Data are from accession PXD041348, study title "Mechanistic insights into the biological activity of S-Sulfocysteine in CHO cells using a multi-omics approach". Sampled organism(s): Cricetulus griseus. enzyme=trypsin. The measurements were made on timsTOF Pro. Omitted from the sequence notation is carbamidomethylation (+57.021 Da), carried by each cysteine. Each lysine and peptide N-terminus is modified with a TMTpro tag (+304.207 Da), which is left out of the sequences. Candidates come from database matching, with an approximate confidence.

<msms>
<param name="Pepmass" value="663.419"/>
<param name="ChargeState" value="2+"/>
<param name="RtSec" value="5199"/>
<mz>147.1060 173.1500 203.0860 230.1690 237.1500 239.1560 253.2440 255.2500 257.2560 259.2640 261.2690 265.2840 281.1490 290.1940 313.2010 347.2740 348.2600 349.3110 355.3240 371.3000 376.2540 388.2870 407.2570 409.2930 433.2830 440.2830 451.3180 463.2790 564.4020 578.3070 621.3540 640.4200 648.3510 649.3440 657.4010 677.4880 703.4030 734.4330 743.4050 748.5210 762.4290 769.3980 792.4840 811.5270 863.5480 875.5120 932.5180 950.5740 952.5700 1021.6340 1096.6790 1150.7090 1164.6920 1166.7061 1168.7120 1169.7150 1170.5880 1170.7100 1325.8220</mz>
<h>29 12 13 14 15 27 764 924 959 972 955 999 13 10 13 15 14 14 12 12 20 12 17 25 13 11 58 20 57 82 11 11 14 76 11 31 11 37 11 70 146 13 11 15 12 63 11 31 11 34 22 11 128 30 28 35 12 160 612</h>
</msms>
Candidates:
* ASDALLK (prob. 90%)
Mods: only the fixed ones
Formula: C47[13C]14H106N10[15N]4O17
Matched intensity: 17%
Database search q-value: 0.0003
Measured neutral mass: 1324.823 Da
Order not shown by the fragments: none
Assigned peaks: 451.3180 [y1 +K], 564.4020 [y2 +L], 677.4880 [y3 +L], 748.5210 [y4 +A], 863.5480 [y5 +D], 950.5740 [y6 +S], 376.2540 [b1 +A], 463.2790 [b2 +S], 578.3070 [b3 +D], 649.3440 [b4 +A], 762.4290 [b5 +L], 875.5120 [b6 +L], 621.3540 [a4], 734.4330 [a5], 1325.8220 [parent]